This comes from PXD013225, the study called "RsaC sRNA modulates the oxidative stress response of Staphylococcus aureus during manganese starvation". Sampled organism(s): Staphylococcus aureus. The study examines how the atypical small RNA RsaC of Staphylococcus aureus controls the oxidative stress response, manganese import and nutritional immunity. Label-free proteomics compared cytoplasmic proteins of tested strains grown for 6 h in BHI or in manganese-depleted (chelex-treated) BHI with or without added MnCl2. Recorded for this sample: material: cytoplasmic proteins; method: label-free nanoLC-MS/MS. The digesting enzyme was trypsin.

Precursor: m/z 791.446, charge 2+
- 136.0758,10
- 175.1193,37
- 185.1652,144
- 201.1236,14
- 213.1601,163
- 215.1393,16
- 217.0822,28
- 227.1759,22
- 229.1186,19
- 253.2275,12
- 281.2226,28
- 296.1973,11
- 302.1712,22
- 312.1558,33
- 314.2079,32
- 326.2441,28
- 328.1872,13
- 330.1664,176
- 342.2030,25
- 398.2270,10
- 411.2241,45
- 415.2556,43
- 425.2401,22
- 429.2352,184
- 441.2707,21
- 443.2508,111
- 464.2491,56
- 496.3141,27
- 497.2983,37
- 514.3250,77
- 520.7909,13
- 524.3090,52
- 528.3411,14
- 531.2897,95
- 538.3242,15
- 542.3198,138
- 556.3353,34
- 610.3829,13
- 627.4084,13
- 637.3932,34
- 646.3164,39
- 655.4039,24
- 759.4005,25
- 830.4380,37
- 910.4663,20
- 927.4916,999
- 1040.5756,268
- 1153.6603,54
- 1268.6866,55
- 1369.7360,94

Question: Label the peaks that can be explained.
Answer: [(175.1193, "y1"), (531.2897, "y4"), (646.3164, "y5"), (759.4005, "y6"), (830.4380, "y7"), (927.4916, "y8"), (464.2491, "y8²⁺"), (1040.5756, "y9"), (520.7909, "y9²⁺"), (1153.6603, "y10"), (1268.6866, "y11"), (1369.7360, "y12"), (213.1601, "b2"), (314.2079, "b3"), (429.2352, "b4"), (542.3198, "b5"), (655.4039, "b6"), (910.4663, "y8-NH3"), (296.1973, "b3-H2O"), (411.2241, "b4-H2O"), (524.3090, "b5-H2O"), (637.3932, "b6-H2O"), (185.1652, "a2"), (514.3250, "a5"), (627.4084, "a6"), (201.1236, "internal DI-CO"), (215.1393, "internal LT"), (217.0822, "internal TD"), (227.1759, "internal IL"), (229.1186, "internal DI"), (312.1558, "internal LTD-H2O"), (330.1664, "internal LTD"), (342.2030, "internal DIL"), (443.2508, "internal LTDI")]

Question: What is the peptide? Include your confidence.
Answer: VLTDILPAIDNIER, very high

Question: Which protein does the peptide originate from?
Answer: Protein GrpE (grpE, P63191), residues 106 to 119.

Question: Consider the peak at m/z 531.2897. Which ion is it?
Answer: m/z 531.2897 = y4; the last 4 residues (NIER), charge 1+.

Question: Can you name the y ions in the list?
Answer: y1, y4, y5, y6, y7, y8, y9, y10, y11 and y12.

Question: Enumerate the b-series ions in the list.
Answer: b2, b3, b4, b5 and b6.